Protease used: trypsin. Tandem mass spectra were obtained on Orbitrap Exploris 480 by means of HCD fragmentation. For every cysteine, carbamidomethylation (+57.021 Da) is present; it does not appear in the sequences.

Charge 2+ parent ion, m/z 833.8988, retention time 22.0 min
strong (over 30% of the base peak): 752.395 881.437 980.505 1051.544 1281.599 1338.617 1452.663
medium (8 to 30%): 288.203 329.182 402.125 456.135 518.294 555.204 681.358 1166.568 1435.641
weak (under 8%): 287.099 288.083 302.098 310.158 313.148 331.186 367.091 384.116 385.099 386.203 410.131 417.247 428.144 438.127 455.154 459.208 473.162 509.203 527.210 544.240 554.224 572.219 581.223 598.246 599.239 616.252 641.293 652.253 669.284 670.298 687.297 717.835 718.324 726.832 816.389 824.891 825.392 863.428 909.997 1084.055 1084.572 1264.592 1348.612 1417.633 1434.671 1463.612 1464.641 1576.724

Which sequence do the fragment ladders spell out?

Neutral precursor mass: 1665.783 Da, from m/z 833.8988 at charge 2+.

Start at 19.018 (water plus a proton) and follow the y series from the C-terminus:
y2 288.203: +269.185 = maybe L/I + R; order not shown
y3 417.247: +129.044 = E
y4 518.294: +101.047 = T
y5 681.358: +163.064 = Y
y6 752.395: +71.037 = A
y7 881.437: +129.042 = E
y8 980.505: +99.068 = V
y9 1051.544: +71.039 = A
y10 1166.568: +115.024 = D
y11 1281.599: +115.031 = a gap consistent with D
y12 1338.617: +57.018 = G
y13 1452.663: +114.046 = N
Going from the last y ion to the whole peptide (MH+): 214.13 = maybe L/I + T; order not shown

b series, N-terminal residue first, counted from a proton (1.007):
b? 329.182: +328.175 = a stretch that the mass alone does not identify
b? 386.203: +57.021 = G
b? 616.252: +230.049 = a gap consistent with D + D
b? 687.297: +71.045 = A

These singly charged ions give only part of the sequence: [214.13 Da]NG[115.031 Da]DAVEAYTE[269.185 Da].

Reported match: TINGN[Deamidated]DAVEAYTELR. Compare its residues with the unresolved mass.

Gap 214.13 -> TI (214.132)
Gap 115.031 -> N[Deamidated] (115.027)
Gap 269.185 -> LR (269.185)
The whole peptide comes to 1665.785 Da, against 1665.783 measured.

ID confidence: secure, 99%
Identified fragments: y2 = 288.20, y3 = 417.25, y4 = 518.29, y5 = 681.36, y6 = 752.40, y7 = 881.44, y8 = 980.51, y9 = 1051.54, y10 = 1166.57, y11 = 1281.60, y12 = 1338.62, y13 = 1452.66, y13++ = 726.83, b3 = 329.18, b4 = 386.20, b6 = 616.25, b7 = 687.30, y7-H2O = 863.43, y13-NH3 = 1435.64, y13-H2O++ = 717.84, y13-NH3++ = 718.32, b6-H2O = 598.25, b7-H2O = 669.28, parent-H2O++ = 824.89, parent-NH3++ = 825.39, internal NGN[Deamidated] = 287.10, internal GN[Deamidated]D = 288.08, internal N[Deamidated]DA = 302.10, internal NGN[Deamidated]D = 402.13